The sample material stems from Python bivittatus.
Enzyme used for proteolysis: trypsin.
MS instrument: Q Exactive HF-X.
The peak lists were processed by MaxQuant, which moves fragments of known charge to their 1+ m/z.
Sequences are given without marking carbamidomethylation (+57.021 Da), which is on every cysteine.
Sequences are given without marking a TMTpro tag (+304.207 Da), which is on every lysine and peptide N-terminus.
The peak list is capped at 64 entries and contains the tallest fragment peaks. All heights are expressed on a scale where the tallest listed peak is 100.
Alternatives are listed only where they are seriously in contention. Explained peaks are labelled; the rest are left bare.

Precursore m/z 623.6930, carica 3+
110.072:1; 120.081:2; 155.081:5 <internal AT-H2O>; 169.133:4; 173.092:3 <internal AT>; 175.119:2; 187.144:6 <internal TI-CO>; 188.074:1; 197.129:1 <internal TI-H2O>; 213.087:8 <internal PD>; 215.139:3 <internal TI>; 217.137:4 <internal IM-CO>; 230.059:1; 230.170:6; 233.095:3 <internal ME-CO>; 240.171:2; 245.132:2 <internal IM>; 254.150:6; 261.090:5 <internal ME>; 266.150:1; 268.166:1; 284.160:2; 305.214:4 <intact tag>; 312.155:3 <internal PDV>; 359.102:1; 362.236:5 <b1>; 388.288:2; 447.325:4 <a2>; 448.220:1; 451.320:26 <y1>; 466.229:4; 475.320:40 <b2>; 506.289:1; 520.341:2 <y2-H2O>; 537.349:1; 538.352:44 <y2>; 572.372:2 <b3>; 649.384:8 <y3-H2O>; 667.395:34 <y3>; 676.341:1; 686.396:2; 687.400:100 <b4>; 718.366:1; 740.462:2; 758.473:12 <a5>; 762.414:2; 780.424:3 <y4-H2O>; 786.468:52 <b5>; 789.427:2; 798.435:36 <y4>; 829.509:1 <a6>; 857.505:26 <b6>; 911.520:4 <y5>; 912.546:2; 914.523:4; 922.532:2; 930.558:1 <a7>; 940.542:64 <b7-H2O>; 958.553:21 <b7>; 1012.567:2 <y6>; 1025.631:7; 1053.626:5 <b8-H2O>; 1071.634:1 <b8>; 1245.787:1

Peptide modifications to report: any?
Negative.

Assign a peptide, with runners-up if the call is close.
GLPDVATIMESK
Confidence: near certain, 99%

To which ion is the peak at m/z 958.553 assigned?
The signal at m/z 958.553 is annotated b7: the first 7 residues (GLPDVAT), charge 1+.